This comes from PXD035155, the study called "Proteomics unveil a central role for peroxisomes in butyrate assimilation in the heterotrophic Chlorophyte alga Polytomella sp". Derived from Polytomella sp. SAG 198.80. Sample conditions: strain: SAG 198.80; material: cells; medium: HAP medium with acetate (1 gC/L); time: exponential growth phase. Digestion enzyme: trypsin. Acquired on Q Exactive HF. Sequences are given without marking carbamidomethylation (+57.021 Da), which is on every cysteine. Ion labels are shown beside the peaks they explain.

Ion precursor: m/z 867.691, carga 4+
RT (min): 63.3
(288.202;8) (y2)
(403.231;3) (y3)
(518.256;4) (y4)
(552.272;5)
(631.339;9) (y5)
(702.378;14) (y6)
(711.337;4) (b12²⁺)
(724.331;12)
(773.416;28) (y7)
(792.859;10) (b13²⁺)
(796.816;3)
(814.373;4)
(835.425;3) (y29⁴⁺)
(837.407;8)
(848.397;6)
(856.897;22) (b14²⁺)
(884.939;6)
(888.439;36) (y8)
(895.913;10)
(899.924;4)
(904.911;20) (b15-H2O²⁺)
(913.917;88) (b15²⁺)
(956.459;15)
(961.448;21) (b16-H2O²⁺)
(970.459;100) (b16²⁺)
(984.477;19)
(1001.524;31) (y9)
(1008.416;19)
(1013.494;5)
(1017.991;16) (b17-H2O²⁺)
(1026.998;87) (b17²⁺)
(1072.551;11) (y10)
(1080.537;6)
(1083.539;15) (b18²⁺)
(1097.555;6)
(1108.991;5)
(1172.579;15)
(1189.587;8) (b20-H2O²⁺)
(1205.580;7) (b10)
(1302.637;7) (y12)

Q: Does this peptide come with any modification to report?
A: No modification to report.

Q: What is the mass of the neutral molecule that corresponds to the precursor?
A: It is 3466.735 Da, since (m/z − 1.00728) × 4 gives that value.

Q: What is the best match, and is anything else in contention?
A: ELTDQRPDLHSEYQNLLLETALDAALDDIR (99%)